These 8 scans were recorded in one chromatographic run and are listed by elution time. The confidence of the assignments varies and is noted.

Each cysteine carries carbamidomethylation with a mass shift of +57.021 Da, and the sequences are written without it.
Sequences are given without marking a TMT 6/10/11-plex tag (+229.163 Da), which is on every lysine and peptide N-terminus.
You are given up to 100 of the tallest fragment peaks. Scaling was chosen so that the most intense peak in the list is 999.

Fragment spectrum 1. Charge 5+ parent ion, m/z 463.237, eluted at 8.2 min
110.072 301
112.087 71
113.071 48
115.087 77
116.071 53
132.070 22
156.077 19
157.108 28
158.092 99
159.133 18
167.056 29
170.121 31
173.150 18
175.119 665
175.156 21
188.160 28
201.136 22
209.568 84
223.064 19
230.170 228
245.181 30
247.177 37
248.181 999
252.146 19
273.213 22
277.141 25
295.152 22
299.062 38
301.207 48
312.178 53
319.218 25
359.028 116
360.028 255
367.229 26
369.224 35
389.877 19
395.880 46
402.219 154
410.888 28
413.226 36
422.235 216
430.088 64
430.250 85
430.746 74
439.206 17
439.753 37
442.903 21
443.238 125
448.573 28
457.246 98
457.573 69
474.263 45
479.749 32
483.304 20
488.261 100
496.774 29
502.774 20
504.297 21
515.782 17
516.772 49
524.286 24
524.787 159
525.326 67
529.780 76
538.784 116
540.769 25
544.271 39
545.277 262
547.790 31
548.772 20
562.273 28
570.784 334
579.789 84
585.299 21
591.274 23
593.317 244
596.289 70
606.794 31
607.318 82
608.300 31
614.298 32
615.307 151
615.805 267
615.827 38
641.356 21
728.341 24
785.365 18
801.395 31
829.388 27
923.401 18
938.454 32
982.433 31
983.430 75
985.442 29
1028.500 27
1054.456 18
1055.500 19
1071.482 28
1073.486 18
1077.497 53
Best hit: unassigned

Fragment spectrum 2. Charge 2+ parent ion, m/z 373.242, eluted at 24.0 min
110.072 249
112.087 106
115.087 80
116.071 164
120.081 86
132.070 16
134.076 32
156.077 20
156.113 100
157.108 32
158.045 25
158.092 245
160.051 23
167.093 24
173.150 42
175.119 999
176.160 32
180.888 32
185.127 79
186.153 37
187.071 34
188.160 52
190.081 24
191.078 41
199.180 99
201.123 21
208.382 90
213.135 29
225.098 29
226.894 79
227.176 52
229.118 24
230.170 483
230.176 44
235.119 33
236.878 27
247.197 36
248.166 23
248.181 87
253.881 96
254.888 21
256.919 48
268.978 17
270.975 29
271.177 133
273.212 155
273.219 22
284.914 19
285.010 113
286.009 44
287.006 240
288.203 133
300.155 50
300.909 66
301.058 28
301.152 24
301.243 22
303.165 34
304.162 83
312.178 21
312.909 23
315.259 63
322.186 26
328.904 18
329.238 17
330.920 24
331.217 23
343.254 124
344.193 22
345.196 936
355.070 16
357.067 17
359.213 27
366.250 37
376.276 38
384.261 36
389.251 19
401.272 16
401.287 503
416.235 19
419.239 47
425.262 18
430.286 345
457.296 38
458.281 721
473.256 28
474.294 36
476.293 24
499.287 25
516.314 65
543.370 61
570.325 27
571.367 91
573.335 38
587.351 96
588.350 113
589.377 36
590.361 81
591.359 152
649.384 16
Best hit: unassigned

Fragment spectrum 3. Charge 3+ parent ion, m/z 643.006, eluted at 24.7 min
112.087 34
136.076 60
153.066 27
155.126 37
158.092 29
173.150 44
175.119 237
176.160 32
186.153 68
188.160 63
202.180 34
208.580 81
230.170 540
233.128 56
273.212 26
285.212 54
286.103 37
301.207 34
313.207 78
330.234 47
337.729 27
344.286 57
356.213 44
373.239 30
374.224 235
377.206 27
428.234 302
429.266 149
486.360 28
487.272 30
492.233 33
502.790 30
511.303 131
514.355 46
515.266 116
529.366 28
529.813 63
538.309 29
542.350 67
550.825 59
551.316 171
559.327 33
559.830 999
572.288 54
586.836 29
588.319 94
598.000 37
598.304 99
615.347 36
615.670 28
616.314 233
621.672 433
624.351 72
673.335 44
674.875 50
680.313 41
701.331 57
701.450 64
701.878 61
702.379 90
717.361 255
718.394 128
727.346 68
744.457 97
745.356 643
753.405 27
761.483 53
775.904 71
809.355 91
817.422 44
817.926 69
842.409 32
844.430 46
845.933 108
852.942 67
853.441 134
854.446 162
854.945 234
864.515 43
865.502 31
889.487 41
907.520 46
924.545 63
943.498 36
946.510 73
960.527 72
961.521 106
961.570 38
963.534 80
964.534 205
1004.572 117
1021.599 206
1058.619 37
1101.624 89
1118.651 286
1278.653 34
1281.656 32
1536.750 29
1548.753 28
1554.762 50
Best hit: no confident match

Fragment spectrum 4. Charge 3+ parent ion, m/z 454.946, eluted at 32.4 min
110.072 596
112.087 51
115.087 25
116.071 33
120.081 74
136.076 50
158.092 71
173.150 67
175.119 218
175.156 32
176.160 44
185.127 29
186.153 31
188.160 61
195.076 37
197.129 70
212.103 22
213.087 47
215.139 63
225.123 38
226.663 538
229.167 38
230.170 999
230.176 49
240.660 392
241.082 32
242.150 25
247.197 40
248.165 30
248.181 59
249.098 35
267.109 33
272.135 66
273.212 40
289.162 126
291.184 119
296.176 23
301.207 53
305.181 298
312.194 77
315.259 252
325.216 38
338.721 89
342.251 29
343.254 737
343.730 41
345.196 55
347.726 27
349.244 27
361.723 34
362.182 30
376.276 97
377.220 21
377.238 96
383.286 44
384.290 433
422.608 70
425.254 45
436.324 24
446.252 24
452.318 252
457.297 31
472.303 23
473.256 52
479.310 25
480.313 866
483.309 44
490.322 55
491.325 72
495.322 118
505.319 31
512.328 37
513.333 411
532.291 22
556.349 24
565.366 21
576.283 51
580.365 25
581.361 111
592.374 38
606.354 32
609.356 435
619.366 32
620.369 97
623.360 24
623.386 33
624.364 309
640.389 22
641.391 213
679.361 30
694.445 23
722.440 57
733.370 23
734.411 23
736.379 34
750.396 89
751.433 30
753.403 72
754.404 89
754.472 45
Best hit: IHELQHK, probability 0.25 or IHLEQHK, probability 0.15
Two adjacent residues could be the other way round.
Peak assignments for the first candidate: imm. H (110.072) | whole tag (230.170) | b2^2 (240.660) | int LQ (242.150) | int HE-H2O (249.098) | int HE (267.109) | b3-H2O^2 (296.176) | b3^2 (305.181) | a1 (315.259) | b1 (343.254) | b4^2 (361.723) | y1 (376.276) | a2 (452.318) | b2 (480.313) | y2-H2O (495.322) | y2 (513.333) | a3 (581.361) | b3 (609.356) | y3-H2O (623.386) | y3-NH3 (624.364) | y3 (641.391) | a4 (694.445) | b4 (722.440) | y4 (754.472)

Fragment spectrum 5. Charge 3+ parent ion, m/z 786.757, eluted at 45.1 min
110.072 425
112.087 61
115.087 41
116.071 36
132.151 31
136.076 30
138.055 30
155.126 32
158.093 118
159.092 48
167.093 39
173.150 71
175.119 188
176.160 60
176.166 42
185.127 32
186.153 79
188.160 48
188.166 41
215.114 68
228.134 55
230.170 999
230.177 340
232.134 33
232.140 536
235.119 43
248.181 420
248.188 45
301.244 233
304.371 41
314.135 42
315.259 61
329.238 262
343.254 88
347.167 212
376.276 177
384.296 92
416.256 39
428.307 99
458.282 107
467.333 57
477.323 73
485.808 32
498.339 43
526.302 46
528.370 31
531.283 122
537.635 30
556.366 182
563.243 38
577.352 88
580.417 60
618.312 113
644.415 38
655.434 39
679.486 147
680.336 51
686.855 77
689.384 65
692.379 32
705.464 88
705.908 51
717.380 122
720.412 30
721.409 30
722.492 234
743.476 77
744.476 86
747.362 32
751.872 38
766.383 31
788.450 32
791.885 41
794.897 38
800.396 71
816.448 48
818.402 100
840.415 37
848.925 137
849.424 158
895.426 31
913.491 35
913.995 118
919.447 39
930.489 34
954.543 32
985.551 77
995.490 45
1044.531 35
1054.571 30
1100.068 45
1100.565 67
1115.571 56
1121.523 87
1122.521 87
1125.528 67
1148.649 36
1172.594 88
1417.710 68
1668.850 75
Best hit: no confident match

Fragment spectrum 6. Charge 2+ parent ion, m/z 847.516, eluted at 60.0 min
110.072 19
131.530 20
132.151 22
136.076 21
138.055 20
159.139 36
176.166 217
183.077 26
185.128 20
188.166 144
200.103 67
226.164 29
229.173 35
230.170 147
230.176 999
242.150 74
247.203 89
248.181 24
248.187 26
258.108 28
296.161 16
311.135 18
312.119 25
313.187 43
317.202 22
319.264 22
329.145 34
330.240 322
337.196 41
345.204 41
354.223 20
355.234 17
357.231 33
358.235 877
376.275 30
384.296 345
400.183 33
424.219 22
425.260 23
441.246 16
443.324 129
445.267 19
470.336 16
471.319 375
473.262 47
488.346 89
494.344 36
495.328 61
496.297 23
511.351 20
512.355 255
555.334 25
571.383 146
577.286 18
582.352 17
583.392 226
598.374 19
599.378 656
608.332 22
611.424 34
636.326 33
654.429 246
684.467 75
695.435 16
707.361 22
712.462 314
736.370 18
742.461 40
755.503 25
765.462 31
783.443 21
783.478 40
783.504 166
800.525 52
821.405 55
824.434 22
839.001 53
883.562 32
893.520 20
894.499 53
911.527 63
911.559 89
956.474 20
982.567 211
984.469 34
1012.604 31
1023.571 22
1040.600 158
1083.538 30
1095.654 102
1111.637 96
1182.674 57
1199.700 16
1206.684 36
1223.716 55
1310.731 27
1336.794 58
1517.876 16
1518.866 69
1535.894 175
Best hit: unassigned

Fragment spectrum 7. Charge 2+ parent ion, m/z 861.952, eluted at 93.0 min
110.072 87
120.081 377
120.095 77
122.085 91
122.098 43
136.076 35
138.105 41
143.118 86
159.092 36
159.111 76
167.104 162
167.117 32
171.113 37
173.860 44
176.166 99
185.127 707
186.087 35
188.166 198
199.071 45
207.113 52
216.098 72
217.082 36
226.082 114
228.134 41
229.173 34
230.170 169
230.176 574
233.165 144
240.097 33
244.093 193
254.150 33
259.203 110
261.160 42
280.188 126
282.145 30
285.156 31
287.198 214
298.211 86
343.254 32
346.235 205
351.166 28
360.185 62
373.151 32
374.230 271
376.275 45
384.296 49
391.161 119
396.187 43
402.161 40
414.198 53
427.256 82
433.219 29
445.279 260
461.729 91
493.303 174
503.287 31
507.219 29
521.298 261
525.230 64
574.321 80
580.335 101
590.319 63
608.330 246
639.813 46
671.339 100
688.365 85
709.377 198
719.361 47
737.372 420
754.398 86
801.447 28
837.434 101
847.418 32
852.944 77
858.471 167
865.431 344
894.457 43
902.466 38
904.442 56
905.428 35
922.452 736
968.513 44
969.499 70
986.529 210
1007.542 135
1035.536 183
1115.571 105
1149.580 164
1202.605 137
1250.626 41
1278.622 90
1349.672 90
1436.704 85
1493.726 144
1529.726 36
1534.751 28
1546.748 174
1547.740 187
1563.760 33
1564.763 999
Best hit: unidentified

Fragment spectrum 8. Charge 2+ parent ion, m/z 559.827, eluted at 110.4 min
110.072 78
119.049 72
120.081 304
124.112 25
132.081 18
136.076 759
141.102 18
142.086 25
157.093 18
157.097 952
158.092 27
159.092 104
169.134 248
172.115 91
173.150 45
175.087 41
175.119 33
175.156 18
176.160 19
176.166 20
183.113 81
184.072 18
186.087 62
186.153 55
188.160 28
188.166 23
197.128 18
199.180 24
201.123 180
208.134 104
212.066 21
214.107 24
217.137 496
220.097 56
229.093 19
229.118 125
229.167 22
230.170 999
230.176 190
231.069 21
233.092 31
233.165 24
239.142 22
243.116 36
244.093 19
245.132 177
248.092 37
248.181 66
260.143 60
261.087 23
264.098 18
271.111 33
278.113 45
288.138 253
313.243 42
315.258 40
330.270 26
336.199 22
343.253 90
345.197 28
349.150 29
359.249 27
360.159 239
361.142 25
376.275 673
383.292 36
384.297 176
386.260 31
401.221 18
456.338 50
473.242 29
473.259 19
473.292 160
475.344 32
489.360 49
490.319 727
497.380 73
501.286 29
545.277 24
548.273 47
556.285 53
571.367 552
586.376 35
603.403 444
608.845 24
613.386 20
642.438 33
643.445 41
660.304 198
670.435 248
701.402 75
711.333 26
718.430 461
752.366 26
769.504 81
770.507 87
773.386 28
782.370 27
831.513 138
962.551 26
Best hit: unknown

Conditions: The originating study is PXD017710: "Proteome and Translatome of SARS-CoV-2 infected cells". The origin of the sample is Homo sapiens. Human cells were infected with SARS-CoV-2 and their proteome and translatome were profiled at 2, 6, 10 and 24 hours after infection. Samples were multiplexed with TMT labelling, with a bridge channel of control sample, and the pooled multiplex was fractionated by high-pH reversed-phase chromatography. Experimental condition: run type: fraction series; material: cells; fraction: 4. The digestion used trypsin. Acquired on Q Exactive HF with HCD.